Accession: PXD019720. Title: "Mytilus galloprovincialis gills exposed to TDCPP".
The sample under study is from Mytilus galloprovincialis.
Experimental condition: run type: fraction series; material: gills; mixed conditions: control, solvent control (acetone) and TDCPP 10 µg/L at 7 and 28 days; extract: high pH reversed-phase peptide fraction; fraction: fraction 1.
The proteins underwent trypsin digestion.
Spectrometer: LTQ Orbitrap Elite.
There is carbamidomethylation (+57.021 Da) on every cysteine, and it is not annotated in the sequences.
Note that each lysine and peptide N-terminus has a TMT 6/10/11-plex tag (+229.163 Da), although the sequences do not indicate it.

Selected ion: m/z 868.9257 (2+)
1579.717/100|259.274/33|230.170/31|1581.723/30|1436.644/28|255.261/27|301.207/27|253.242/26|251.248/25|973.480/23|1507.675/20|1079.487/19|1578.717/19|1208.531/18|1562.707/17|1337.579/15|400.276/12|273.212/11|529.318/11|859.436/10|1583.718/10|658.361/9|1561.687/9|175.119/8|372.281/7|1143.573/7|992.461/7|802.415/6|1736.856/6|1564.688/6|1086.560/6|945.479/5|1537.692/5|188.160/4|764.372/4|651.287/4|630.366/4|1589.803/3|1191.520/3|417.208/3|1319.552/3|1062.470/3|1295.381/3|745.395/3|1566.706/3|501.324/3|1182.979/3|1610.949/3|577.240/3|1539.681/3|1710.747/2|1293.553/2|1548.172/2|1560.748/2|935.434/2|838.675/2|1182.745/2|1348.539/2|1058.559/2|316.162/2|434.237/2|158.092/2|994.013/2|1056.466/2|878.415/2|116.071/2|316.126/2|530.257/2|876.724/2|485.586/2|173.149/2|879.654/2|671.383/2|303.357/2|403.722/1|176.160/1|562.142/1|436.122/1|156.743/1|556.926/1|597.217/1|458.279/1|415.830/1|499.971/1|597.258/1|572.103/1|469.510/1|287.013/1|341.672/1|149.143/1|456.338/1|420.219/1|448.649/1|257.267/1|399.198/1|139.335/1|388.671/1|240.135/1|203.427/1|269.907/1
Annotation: 175.119 y(1) +R | 434.237 y(4) +TGT | 651.287 y(6) +GC | 764.372 y(7) +L | 878.415 y(8) +N | 935.434 y(9) +G | 992.461 y(10) +G | 1079.487 y(11) +S | 1208.531 y(12) +E | 1337.579 y(13) +E | 1436.644 y(14) +V | 301.207 b(1) +A | 400.276 b(2) +V | 529.318 b(3) +E | 658.361 b(4) +E | 745.395 b(5) +S | 802.415 b(6) +G | 859.436 b(7) +G | 973.480 b(8) +N | 1086.560 b(9) +L | 158.092 y(1)-17 | 316.162 y(3)-17 | 417.208 y(4)-17 | 577.240 y(5)-17 | 1062.470 y(11)-17 | 273.212 a(1) | 372.281 a(2) | 501.324 a(3) | 630.366 a(4) | 945.479 a(8) | 316.126 internal-SGGN | 230.170 cleaved tag
Peptide call: AVEESGGNLGCTGTR
Confidence in the match: 0.99
Modifications: only the fixed ones; Theoretical neutral mass: 1735.8362 Da; Matched intensity: 40%; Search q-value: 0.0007; Species: Mytilus galloprovincialis; Observed mass: 1735.837 Da; Stretches of unproven order: G10-C11, T12-T14